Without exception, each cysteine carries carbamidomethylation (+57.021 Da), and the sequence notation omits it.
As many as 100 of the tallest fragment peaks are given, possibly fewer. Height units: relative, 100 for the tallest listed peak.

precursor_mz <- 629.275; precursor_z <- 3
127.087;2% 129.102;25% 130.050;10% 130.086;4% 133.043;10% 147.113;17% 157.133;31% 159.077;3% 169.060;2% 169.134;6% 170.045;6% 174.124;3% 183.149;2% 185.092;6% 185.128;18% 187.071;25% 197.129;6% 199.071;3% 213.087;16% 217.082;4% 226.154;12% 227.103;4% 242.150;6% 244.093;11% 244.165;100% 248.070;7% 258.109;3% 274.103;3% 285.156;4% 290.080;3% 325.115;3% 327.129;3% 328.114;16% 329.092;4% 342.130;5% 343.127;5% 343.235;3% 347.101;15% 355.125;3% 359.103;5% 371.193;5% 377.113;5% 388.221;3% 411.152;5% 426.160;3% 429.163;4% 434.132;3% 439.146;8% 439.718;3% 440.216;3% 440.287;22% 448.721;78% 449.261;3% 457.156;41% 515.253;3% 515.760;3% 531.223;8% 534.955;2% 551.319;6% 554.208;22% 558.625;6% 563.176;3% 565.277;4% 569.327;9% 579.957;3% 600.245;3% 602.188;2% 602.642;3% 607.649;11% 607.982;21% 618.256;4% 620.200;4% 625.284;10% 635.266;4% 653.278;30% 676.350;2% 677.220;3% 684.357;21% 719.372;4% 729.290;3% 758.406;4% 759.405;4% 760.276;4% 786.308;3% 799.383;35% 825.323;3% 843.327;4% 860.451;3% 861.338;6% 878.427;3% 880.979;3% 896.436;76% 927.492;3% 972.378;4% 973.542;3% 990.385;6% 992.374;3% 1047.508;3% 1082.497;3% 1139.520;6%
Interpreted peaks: 147.11 (y1 +K); 244.17 (y2 +P); 343.24 (y3 +V); 440.29 (y4 +P); 569.33 (y5 +E); 684.36 (y6 +D); 799.38 (y7 +D); 896.44 (y8 +P); 448.72 (y8^2+); 1082.50 (y10 +GE); 1139.52 (y11 +G); 185.13 (b2 +AL); 242.15 (b3 +G); 371.19 (b4 +E); 531.22 (b5 +C); 618.26 (b6 +S); 861.34 (b9 +EGG); 990.39 (b10 +E); 129.10 (y1-18); 130.09 (y1-17); 226.15 (y2-18); 551.32 (y5-18); 878.43 (y8-18); 439.72 (y8-18^2+); 600.25 (b6-18); 729.29 (b7-18); 786.31 (b8-18); 843.33 (b9-18); 972.38 (b10-18); 157.13 (a2); 159.08 (int(GE-28)); 169.06 (int(GE-18)); 169.13 (int(PV-28)); 185.09 (int(PD-28)); 187.07 (int(GE)); 197.13 (int(PV)); 199.07 (int(SE-18)); 213.09 (int(PD)); 217.08 (int(SE)); 227.10 (int(EP)); 244.09 (int(EGG)); 248.07 (int(CS)); 274.10 (int(SEG)); 290.08 (int(EC)); 328.11 (int(PDD)); 329.09 (int(GEC-18)); 342.13 (int(EPD)); 347.10 (int(GEC)); 359.10 (int(ECS-18)); 377.11 (int(ECS)); 434.13 (int(GECS)); 457.16 (int(EPDD)); 554.21 (int(PDDEP)); 653.28 (int(PDDEPV)); 133.04 (immonium C(cam)); 440.22 (y8-18^2+ M+1)
Best candidate: ALGECSEGGEPDDEPVPK, probability 0.99
Molecular formula: C77H120N20O33S | Calculated monoisotopic mass: 1884.8047 Da | Intensity explained: 80% | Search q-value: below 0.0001 | Source protein: Ankyrin repeat domain-containing protein 17 isoform X1 (LOC113496677, A0A7E5VUF2) | Protein positions: 1691-1708 | Order not shown by the fragments: A1-L2

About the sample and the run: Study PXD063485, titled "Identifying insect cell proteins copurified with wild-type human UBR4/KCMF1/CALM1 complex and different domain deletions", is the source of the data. Sample: Trichoplusia ni. Recorded for this sample: strain: High Five cells; material: purified recombinant human UBR4/KCMF1/CALM1 complex with copurified insect proteins; extract: HisTrap affinity and size-exclusion purification. Protein cleavage by trypsin. Spectra were recorded on Orbitrap Exploris 480 using HCD fragmentation.